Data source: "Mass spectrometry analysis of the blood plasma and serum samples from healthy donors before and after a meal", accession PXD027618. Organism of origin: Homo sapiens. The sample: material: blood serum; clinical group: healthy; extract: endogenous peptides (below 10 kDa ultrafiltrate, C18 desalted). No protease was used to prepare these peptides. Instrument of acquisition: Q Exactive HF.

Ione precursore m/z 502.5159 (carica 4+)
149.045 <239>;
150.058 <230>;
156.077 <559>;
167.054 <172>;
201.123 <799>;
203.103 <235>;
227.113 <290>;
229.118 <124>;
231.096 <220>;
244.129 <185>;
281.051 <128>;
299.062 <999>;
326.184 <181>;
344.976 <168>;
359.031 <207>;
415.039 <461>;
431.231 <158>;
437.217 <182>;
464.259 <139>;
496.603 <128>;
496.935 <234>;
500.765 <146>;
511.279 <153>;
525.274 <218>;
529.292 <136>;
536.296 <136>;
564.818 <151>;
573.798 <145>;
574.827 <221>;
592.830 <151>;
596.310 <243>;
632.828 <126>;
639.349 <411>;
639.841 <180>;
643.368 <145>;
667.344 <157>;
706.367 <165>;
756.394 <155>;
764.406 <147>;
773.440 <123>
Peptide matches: {"SGVIARGDKDFPPAAAQVAH": 0.99}
Monoisotopic mass: 2006.0334 Da
Precursor error: +0.6 ppm
Matched intensity: 30%
Cleavages seen: 10 of 19
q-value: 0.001
Protein match: Death-associated protein 1 (DAP, P51397)
Location: 60-79
Measured neutral mass: 2006.034 Da
Stretches of unproven order: S1-V3, I4-D8, K9-F11, A16-Q17
Ions assigned:
149.045 <239> ?;
150.058 <230> ?;
156.077 <559> y1;
167.054 <172> ?;
201.123 <799> ?;
203.103 <235> ?;
227.113 <290> y2;
229.118 <124> ?;
231.096 <220> ?;
244.129 <185> b3;
281.051 <128> ?;
299.062 <999> ?;
326.184 <181> y3;
344.976 <168> ?;
359.031 <207> ?;
415.039 <461> ?;
431.231 <158> y9++;
437.217 <182> y4-NH3;
464.259 <139> ?;
496.603 <128> ?;
496.935 <234> ?;
500.765 <146> ?;
511.279 <153> ?;
525.274 <218> y5;
529.292 <136> ?;
536.296 <136> ?;
564.818 <151> ?;
573.798 <145> b11++;
574.827 <221> ?;
592.830 <151> ?;
596.310 <243> y6;
632.828 <126> ?;
639.349 <411> ?;
639.841 <180> ?;
643.368 <145> ?;
667.344 <157> y7;
706.367 <165> b14++;
756.394 <155> b8;
764.406 <147> y8;
773.440 <123> ?